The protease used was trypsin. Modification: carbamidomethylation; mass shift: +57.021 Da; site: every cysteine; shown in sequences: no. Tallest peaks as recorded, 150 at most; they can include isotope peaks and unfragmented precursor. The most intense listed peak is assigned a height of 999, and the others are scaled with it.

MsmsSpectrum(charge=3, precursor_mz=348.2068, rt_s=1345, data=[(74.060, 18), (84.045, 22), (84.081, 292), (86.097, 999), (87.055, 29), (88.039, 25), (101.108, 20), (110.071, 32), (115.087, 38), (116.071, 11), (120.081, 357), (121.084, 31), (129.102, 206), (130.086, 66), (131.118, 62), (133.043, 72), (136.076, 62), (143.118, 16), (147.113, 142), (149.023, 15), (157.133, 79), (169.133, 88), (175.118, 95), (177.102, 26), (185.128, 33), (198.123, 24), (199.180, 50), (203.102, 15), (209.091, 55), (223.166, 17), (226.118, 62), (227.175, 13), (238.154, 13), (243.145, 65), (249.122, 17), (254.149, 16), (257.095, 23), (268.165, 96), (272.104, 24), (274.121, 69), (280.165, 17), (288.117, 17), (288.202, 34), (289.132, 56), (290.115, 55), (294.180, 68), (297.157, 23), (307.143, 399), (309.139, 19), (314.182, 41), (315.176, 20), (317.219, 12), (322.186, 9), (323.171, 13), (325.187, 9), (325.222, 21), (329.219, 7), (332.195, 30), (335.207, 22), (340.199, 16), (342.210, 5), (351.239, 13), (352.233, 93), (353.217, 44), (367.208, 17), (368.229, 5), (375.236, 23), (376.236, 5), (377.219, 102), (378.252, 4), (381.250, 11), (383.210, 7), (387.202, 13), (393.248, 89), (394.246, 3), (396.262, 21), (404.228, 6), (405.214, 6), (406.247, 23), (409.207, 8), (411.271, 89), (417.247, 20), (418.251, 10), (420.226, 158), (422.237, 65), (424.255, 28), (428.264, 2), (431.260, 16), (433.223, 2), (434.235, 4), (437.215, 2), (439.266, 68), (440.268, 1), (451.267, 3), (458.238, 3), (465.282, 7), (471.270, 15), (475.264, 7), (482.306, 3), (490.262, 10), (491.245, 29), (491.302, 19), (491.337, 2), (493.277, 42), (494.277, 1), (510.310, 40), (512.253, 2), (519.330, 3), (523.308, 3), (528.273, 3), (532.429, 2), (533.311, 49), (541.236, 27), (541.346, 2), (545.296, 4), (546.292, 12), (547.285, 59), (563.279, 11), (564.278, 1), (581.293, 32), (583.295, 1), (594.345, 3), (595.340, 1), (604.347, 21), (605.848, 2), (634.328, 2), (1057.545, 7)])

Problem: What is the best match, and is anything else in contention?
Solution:
1) NKPVALICK: 0.99

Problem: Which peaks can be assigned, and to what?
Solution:
* 147.11 = y1 +K
* 74.06 = y1²⁺
* 307.14 = y2 +C
* 420.23 = y3 +I
* 533.31 = y4 +L
* 604.35 = y5 +A
* 243.15 = b2 +NK
* 340.20 = b3 +P
* 439.27 = b4 +V
* 129.10 = y1-H2O
* 130.09 = y1-NH3
* 289.13 = y2-H2O
* 290.12 = y2-NH3
* 226.12 = b2-NH3
* 322.19 = b3-H2O
* 323.17 = b3-NH3
* 422.24 = b4-NH3
* 493.28 = b5-NH3
* 87.06 = a1
* 411.27 = a4
* 157.13 = internal AL-CO
* 185.13 = internal AL
* 199.18 = internal LI-CO
* 227.18 = internal LI
* 268.17 = internal PVA
* 274.12 = internal IC
* 325.22 = internal KPV
* 381.25 = internal PVAL
* 396.26 = internal KPVA
* 84.08 = imm(K-NH3)
* 86.10 = imm(L/I)
* 101.11 = imm(K)
* 133.04 = imm(C(cam))
* 440.27 = b4 isotope
* 494.28 = b5-NH3 isotope